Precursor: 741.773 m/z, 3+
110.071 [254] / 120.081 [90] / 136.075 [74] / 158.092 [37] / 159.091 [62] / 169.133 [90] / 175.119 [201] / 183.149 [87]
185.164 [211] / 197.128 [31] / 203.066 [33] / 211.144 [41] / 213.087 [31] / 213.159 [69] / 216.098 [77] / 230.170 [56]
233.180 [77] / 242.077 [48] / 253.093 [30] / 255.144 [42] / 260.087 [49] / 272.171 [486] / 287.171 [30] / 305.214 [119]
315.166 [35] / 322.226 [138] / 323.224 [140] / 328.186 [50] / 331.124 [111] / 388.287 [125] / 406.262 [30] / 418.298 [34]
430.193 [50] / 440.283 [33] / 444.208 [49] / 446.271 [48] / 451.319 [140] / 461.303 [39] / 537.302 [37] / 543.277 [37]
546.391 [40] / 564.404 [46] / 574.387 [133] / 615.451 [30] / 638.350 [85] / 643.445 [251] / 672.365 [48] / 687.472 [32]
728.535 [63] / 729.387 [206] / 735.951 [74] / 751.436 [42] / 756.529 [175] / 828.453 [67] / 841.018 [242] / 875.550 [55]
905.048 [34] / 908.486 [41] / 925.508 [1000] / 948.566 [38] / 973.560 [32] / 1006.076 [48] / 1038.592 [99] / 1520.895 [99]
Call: VLDSGAPIK[TMTpro]IPVGPETLGR
Estimated probability: 99%
Alternative assignments: none
Modified residues: a TMTpro tag on K9 | Elemental formula: C94[13C]7H172N24[15N]2O29 | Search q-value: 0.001 | Source protein: ATP synthase F(1) complex subunit beta, mitochondrial (ATP5F1B, P06576) | Taxon: Homo sapiens | Measured neutral mass: 2222.297 Da
Fragment ions: 158.09: y1-NH3; 175.12: y1; 185.16: a2; 213.16: b2; 216.10: int(SGA); 242.08: int(DSG-H2O); 260.09: int(DSG); 305.21: tag ion; 328.19: b3; 331.12: int(DSGA); 446.27: y4; 543.28: b6; 643.45: int(PIK[TMTpro]); 672.37: y6; 729.39: y7; 735.95: y11++; 756.53: int(PIK[TMTpro]I); 828.45: y8; 841.02: y13++; 905.05: y15++; 908.49: y9-NH3; 925.51: y9; 948.57: y16++; 1006.08: y17++; 1038.59: y10

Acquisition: The sample analysed here came from Homo sapiens. Peptides were generated by digestion with trypsin. Instrument: Orbitrap Exploris 480 (fragmentation by HCD).